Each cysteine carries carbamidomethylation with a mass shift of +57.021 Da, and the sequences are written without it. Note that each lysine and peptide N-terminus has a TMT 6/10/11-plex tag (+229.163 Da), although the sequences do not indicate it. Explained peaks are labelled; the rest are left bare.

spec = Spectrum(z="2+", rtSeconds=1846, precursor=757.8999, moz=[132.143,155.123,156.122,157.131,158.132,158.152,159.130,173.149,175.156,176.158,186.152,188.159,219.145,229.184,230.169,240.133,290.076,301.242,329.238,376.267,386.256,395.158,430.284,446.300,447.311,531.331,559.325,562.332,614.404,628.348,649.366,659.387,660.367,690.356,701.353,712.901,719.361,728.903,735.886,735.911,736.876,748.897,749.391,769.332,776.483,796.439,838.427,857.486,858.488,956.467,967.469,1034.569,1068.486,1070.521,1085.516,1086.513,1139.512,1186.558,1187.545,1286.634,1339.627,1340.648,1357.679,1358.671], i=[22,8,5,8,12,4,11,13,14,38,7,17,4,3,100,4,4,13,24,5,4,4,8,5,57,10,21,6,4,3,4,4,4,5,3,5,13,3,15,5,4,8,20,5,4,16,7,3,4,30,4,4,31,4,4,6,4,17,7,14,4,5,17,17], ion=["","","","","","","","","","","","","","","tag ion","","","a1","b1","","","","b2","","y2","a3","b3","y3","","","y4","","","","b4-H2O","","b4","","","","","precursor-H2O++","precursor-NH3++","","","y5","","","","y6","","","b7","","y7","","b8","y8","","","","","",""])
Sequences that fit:
  VTECFSDAK 0.99
Chemical formula: C60[13C]8H109N13[15N]2O21S | Monoisotopic mass: 1513.7852 Da | Explained intensity: 53% | Cleavages seen: 8 of 8 | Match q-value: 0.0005 | Observed mass: 1513.785 Da

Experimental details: EVs isolated from culture medium; proteins extracted with an exosome protein kit, reduced with DTT, alkylated with iodoacetamide, trypsin digested, C18 desalted, TMT labelled, HPLC fractionated, LC-MS/MS, MaxQuant. Sample details: organism: Haematococcus pluvialis; material: extracellular vesicles from culture medium; treatment: high light (350 µmol/m2/s) and sodium acetate (45 mM) stress; extract: exosome protein extraction kit, tryptic peptides; method: TMT labelling, HPLC fractionation, LC-MS/MS. The digesting enzyme was trypsin.